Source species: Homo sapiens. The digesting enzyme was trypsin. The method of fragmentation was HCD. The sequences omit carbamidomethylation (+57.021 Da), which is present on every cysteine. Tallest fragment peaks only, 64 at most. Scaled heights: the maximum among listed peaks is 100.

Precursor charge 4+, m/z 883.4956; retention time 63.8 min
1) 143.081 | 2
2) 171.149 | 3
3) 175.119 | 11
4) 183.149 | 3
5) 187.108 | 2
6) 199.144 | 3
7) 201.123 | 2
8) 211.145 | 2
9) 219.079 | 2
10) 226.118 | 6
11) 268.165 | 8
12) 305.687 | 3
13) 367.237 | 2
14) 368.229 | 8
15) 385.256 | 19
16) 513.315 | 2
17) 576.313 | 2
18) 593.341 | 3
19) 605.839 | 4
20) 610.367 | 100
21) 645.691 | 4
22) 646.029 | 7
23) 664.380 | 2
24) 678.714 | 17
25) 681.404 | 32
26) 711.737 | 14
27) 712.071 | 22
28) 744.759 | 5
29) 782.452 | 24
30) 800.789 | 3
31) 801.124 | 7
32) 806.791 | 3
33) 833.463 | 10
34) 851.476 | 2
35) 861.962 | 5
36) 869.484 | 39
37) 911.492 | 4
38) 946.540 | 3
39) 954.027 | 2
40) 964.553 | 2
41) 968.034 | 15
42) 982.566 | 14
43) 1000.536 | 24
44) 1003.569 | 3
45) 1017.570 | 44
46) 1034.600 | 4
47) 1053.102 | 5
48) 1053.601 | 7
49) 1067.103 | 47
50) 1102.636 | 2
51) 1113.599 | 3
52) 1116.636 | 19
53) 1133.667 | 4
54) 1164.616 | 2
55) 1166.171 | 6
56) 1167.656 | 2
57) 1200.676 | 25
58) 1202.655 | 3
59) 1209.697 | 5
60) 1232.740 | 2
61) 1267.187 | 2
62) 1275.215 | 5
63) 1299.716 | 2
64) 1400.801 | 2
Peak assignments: y1 at 175.12, y3 at 385.26, y4 at 513.32, y5 at 610.37, y5^2+ at 305.69, y6 at 681.40, y7 at 782.45, y8 at 869.48, y9 at 982.57, y10 at 1113.60, y12 at 1299.72, b8 at 1000.54, b10^2+ at 605.84, b15^2+ at 861.96, b16^2+ at 911.49, b17^2+ at 968.03, b17^3+ at 645.69, b18^2+ at 1017.57, b18^3+ at 678.71, b19^2+ at 1067.10, b19^3+ at 711.74, b20^2+ at 1116.64, b20^3+ at 744.76, b21^2+ at 1166.17, b22^2+ at 1209.70, b22^3+ at 806.79, b23^2+ at 1275.22, y3-17 at 368.23, y5-17 at 593.34, y6-17 at 664.38, y8-18 at 851.48, y9-18 at 964.55, b22-18^2+ at 1200.68, internal VV-28 at 171.15, internal PL-28 at 183.15, internal VS at 187.11, internal VV at 199.14, internal LS at 201.12, internal PL at 211.15, internal SM at 219.08, internal PQ at 226.12, internal LPG at 268.17, b17^3+ 13C at 646.03, b19^3+ 13C at 712.07
Rank 1: ILFHFARDPLPGRSDVLVVVVSMLSTAPQPIR - 99%
Chemical formula: C162H264N44O42S
Monoisotopic mass: 3529.9595 Da
Explained intensity: 89%
Backbone bonds with an ion: 18 of 31
Protein: ADP-ribosylation factor-binding protein GGA1 (GGA1, Q9UJY5)
Protein positions: 525-556
Organism: Homo sapiens
Observed mass: 3529.953 Da